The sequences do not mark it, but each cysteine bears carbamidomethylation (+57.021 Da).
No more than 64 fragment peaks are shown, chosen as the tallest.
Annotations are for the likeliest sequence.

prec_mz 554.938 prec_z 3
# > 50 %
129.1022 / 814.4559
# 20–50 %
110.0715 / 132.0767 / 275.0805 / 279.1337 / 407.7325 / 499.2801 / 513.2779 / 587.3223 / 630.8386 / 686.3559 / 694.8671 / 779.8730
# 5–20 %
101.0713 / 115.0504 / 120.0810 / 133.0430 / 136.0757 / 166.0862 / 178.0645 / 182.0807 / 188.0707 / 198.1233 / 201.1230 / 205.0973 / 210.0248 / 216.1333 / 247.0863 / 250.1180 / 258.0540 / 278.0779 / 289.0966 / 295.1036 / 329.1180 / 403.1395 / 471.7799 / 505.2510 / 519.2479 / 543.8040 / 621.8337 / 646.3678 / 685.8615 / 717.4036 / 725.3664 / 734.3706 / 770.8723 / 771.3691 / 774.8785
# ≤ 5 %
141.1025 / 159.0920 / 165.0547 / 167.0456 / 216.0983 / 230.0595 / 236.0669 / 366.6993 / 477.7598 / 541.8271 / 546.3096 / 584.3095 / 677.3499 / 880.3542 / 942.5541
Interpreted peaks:
mz,ion
205.0973,y1 +W
646.3678,y5
717.4036,y6 +A
814.4559,y7 +P
407.7325,y7++
942.5541,y8 +K
471.7799,y8++
543.8040,y10++ +GS
587.3223,y11++ +S
630.8386,y12++ +S
694.8671,y13++ +Q
774.8785,y14++ +C
275.0805,b2 +NC
403.1395,b3 +Q
621.8337,y12-H2O++
685.8615,y13-H2O++
686.3559,y13-NH3++
258.0540,b2-NH3
247.0863,a2
198.1233,SK-H2O internal
216.0983,QS internal
216.1333,SK internal
289.0966,CQ internal
101.0713,imm(Q)
133.0430,imm(C(cam))
159.0920,imm(W)
Leading candidate: NCQSSGSKPAARLTW (confident, 99%)
PTMs: only the fixed ones
Calculated monoisotopic mass: 1661.7944 Da
Explained intensity: 49%
Backbone bonds with an ion: 10 of 14
Taxon: Homo sapiens
Measured neutral mass: 1661.792 Da

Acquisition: Taxon: Homo sapiens. Proteolysis was carried out with chymotrypsin. Instrument used: Q Exactive Plus. Fragmentation used: HCD.